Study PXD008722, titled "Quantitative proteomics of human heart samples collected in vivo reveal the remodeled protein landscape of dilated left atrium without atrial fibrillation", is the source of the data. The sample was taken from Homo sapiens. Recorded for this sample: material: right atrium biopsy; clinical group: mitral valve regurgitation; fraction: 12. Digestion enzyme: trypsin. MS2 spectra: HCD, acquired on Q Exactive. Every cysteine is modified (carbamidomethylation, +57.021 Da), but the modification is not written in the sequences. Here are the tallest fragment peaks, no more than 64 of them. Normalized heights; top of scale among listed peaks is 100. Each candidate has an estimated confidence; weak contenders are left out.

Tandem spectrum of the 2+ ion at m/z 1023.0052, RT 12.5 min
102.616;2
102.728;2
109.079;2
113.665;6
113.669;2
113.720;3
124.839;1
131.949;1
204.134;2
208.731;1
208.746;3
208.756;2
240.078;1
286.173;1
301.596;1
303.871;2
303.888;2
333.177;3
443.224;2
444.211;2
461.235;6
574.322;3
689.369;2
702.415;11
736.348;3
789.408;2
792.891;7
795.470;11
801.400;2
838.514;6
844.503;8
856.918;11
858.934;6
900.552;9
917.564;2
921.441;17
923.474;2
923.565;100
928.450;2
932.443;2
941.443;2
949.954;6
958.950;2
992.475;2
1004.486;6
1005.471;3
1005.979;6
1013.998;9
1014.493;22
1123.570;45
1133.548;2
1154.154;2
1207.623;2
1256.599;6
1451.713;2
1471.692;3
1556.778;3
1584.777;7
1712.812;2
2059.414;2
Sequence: AQEHKREFTESQLQEGK (0.99)
Theoretical neutral mass: 2043.9974 Da; Intensity explained: 32%; Cleavages seen: 8 of 16; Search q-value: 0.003; Species: Homo sapiens; Observed mass: 2043.996 Da; Order taken from the database: A1-E3, H4-K5, R6-E10, S11-Q12
Marked peaks: 204.134 y2; 333.177 y3; 443.224 y4-H2O; 444.211 y4-NH3; 461.235 y4; 574.322 y5; 736.348 b12 2+; 789.408 y7; 792.891 b13 2+; 856.918 b14 2+; 858.934 y14 2+; 921.441 b15 2+; 941.443 b16-NH3 2+; 949.954 b16 2+; 1013.998 precursor-H2O 2+; 1014.493 precursor-NH3 2+; 1256.599 b10; 1451.713 y12; 1471.692 b12; 1556.778 a13; 1584.777 b13